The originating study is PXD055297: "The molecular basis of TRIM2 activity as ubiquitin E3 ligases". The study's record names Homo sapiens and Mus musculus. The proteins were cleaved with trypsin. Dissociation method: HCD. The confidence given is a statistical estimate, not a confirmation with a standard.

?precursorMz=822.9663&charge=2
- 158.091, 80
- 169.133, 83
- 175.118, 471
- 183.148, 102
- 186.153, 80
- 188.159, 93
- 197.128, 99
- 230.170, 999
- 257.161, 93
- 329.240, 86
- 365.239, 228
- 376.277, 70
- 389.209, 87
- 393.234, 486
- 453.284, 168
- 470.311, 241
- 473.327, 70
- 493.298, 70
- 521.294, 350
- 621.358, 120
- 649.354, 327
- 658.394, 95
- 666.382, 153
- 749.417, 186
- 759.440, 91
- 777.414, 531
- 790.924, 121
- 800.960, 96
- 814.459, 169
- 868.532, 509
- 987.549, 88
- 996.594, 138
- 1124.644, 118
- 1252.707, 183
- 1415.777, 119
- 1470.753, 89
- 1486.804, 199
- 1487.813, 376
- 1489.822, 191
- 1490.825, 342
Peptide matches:
1. (tmt)-YQQQPISTPVVR (0.99)
Modifications: a TMT 6/10/11-plex tag on the N-terminus; Elemental formula: C71[13C]4H122N19[15N]O21; Error: -1.1 ppm; Intensity explained: 71%; Bonds covered: 7 of 11; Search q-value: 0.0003; Observed mass: 1643.918 Da; Termini: one end was not made by the enzyme
Peak annotations: y(1)-17 158.091, internal PV-28 169.133, y(1) 175.118, internal PV 197.128, tag ion 230.170, y(2)-17 257.161, a(1) 365.239, b(1) 393.234, y(4)-17 453.284, y(4) 470.311, a(2) 493.298, b(2) 521.294, a(3) 621.358, b(3) 649.354, y(6) 658.394, a(4) 749.417, b(4) 777.414, p-17^2 814.459, y(8) 868.532, b(6) 987.549, y(9) 996.594, y(10) 1124.644, y(11) 1252.707